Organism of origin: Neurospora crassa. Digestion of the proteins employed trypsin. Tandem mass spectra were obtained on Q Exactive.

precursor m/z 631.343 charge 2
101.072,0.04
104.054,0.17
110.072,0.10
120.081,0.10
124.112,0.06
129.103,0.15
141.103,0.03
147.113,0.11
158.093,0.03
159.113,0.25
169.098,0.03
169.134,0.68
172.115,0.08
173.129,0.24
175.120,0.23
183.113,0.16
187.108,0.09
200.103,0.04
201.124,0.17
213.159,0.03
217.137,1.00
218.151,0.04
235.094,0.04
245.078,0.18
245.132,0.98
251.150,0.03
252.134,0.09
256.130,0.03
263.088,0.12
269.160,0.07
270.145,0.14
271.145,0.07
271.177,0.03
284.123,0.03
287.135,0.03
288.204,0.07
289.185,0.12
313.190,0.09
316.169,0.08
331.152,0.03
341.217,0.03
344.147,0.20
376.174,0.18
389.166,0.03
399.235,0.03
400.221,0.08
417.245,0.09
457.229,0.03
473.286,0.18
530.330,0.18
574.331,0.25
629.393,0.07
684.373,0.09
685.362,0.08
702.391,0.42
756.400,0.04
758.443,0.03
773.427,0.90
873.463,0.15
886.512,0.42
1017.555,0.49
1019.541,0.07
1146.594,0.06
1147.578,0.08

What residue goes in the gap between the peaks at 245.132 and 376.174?
The step is 131.042; methionine (M) has residue mass 131.040 and matches it.

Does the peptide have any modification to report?
No, there is none to report.

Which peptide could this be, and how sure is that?
1. LMMLAQTGQLR: confident

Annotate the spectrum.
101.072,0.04 Q immonium
104.054,0.17 M immonium
110.072,0.10 unknown
120.081,0.10 unknown
124.112,0.06 unknown
129.103,0.15 unknown
141.103,0.03 unknown
147.113,0.11 unknown
158.093,0.03 y1-NH3
159.113,0.25 unknown
169.098,0.03 unknown
169.134,0.68 unknown
172.115,0.08 unknown
173.129,0.24 unknown
175.120,0.23 y1
183.113,0.16 unknown
187.108,0.09 unknown
200.103,0.04 AQ internal
201.124,0.17 unknown
213.159,0.03 unknown
217.137,1.00 a2
218.151,0.04 unknown
235.094,0.04 MM-CO internal
245.078,0.18 unknown
245.132,0.98 b2
251.150,0.03 unknown
252.134,0.09 unknown
256.130,0.03 unknown
263.088,0.12 MM internal
269.160,0.07 unknown
270.145,0.14 unknown
271.145,0.07 unknown
271.177,0.03 y2-NH3
284.123,0.03 unknown
287.135,0.03 QTG internal
288.204,0.07 y2
289.185,0.12 unknown
313.190,0.09 LAQ internal
316.169,0.08 MLA internal
331.152,0.03 unknown
341.217,0.03 unknown
344.147,0.20 unknown
376.174,0.18 b3
389.166,0.03 unknown
399.235,0.03 y3-NH3
400.221,0.08 TGQL internal
417.245,0.09 unknown
457.229,0.03 unknown
473.286,0.18 y4
530.330,0.18 unknown
574.331,0.25 y5
629.393,0.07 unknown
684.373,0.09 y6-H2O
685.362,0.08 y6-NH3
702.391,0.42 y6
756.400,0.04 y7-NH3
758.443,0.03 unknown
773.427,0.90 y7
873.463,0.15 unknown
886.512,0.42 y8
1017.555,0.49 y9
1019.541,0.07 unknown
1146.594,0.06 unknown
1147.578,0.08 unknown

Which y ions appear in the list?
y1, y2, y4, y5, y6, y7, y8 and y9.

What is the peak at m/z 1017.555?
The ion observed at m/z 1017.555 is y9. It represents the last 9 residues (MLAQTGQLR), charge 1+.

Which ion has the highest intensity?
m/z: 217.137 | Ion: a2 | Description: the first 2 residues (LM), charge 1+, minus CO